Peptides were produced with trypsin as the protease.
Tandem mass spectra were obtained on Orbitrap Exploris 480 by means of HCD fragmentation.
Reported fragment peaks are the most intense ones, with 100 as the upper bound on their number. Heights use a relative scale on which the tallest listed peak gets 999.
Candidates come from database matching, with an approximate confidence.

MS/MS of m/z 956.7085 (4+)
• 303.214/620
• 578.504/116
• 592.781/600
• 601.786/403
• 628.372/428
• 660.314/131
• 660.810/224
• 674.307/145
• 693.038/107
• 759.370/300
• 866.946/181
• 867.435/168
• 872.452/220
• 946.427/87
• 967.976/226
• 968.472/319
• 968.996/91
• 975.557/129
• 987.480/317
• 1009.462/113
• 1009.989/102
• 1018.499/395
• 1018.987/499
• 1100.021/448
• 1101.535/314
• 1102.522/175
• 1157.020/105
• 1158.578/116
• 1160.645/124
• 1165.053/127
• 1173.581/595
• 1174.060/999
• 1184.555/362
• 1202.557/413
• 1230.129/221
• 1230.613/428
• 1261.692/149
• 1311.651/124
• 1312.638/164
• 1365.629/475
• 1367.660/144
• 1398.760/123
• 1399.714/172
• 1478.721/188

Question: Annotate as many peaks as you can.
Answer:
303.214: y2 +KR
628.372: y5 +PID
975.557: y8 +FSL
1160.645: y10 +GQ
1261.692: y11 +T
1398.760: y12 +H
866.946: y15^2 +NGY
967.976: y17^2 +SD
1018.499: y18^2 +T
1100.021: y19^2 +Y
1173.581: y20^2 +F
1311.651: y22^2 +YI
759.370: b7
872.452: b8 +L
987.480: b9 +D
1101.535: b10 +N
1202.557: b11 +T
601.786: b11^2
1365.629: b12 +Y
1478.721: b13 +I
1009.989: y18-17^2
1165.053: y20-17^2
1184.555: b11-18
592.781: b11-18^2
674.307: b12-18^2
968.472: y17^2 iso1

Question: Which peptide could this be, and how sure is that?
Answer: RLDSTGELDNTYIFYTSDNGYHTGQFSLPIDKR
Probability: 0.99
Alternatives: n/a